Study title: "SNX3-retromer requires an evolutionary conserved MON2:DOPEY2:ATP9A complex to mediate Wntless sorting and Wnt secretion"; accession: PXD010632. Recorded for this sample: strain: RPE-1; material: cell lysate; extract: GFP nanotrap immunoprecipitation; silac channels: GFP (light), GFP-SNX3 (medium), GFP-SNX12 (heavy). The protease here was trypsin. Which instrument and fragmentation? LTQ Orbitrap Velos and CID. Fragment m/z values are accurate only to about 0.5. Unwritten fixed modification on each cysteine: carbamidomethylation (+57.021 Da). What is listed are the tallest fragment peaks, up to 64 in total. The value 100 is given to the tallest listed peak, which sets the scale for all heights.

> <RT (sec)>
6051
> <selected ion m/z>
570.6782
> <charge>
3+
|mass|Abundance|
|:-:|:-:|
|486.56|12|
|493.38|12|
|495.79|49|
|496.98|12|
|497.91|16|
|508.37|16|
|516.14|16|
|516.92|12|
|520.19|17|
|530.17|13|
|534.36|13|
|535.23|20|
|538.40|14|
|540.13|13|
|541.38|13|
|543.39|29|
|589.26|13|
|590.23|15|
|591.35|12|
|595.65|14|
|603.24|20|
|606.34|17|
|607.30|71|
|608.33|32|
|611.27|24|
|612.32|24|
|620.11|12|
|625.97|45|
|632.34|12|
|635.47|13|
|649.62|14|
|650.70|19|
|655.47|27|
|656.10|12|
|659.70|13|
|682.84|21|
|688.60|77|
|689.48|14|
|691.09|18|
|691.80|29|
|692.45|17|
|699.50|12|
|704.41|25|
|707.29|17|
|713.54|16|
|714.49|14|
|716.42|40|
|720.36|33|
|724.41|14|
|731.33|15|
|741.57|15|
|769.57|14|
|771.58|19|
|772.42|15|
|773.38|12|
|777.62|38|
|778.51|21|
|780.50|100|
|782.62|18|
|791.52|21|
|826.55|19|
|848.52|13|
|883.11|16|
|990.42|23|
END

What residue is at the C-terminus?
Lysine (K).

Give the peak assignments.
| m/z | ion |
|---|---|
| 780.50 | b14^2 |
| 607.30 | y5 |
| 495.79 | b9^2 |
| 716.42 | b13^2 |
| 720.36 | y6 |
| 608.33 | y5 isotope |
| 704.41 | b6 |
| 990.42 | b9 |
| 520.19 | y4 |
| 589.26 | y5-H2O |
| 848.52 | y7 |

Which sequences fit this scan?
1) IR[+6.0201]IDSLSAQLSQLQK[+4.0251] 0.99